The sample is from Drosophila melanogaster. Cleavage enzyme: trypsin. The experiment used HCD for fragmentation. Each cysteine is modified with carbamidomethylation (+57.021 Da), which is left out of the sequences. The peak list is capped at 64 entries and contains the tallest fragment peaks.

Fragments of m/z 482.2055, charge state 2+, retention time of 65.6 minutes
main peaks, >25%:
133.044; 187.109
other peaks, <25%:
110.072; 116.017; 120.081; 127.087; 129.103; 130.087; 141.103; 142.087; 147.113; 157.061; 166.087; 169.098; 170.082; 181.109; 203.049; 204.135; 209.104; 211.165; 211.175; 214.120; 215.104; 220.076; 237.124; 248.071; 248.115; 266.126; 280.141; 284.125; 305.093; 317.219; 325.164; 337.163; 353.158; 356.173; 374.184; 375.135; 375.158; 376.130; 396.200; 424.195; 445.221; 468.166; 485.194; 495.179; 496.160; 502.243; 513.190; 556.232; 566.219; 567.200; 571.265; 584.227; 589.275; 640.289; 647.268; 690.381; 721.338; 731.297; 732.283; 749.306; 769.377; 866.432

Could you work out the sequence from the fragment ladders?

The precursor m/z of 482.2055 at charge 2+ translates to a neutral mass of 962.396 Da.

The y ions, taken from the C-terminus, build up from water plus a proton (19.018):
y1 166.087: +147.069 = F
y2 237.124: +71.037 = A
y3 374.184: +137.060 = H
y4 445.221: +71.037 = A
y5 502.243: +57.022 = G
y6 589.275: +87.032 = S
y7 749.306: +160.031 = C(+57.02)
Interval from the last y ion to the full peptide (MH+): 214.10 = a gap consistent with D + V

Start at 1.007 (a proton) and follow the b series from the N-terminus:
b2 215.104: +214.097 = a gap consistent with D + V
b3 375.135: +160.031 = C(+57.02)

So far the sequence reads [214.097]CSGAHAF, with masses in place of the unread parts.

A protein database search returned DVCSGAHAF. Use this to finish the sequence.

DV accounts for the 214.097 gap (calc. 214.095).
Total: 962.392 Da calculated, 962.396 Da from the precursor.

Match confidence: near certain
Assigned peaks: imm(H) 110.072, imm(F) 120.081, imm(C(cam)) 133.044, y1 166.087, int(AH-CO) 181.109, a2 187.109, int(AH) 209.104, b2 215.104, int(CS-CO) 220.076, y2 237.124, int(CS) 248.071, int(GAH) 266.126, int(AHA) 280.141, int(CSG) 305.093, int(GAHA) 337.163, int(SGAH) 353.158, y3-H2O 356.173, y3 374.184, b3 375.135, y7²⁺ 375.158, int(CSGA) 376.130, y4 445.221, y5 502.243, y6-H2O 571.265, y6 589.275, y7-H2O 731.297, y7 749.306